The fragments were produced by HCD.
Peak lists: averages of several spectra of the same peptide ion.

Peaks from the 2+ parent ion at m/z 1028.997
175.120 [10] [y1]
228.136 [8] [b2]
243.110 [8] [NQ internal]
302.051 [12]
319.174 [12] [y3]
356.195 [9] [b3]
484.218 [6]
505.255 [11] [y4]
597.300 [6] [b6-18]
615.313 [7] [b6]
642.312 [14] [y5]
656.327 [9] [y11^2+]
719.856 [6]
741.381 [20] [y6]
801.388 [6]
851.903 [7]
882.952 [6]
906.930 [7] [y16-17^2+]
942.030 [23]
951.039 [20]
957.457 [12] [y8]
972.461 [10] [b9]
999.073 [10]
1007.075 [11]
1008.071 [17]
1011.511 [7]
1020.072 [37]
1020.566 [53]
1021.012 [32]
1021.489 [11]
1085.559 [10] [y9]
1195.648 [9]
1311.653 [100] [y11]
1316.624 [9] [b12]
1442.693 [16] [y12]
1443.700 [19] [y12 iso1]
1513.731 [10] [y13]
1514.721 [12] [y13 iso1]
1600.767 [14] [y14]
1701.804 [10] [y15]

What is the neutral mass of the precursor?
2055.979 Da, the result of (m/z minus 1.00728) times 2.

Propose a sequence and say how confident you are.
INQTSAMPEKTDVHWSGR
Est. probability: 99%

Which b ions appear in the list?
b2, b3, b6, b9 and b12.

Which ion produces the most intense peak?
The signal at m/z 1311.653 is annotated y11: the last 11 residues (PEKTDVHWSGR), charge 1+.

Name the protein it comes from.
tRNA-dihydrouridine(20/20a) synthase (dusA, P32695), residues 10 to 27.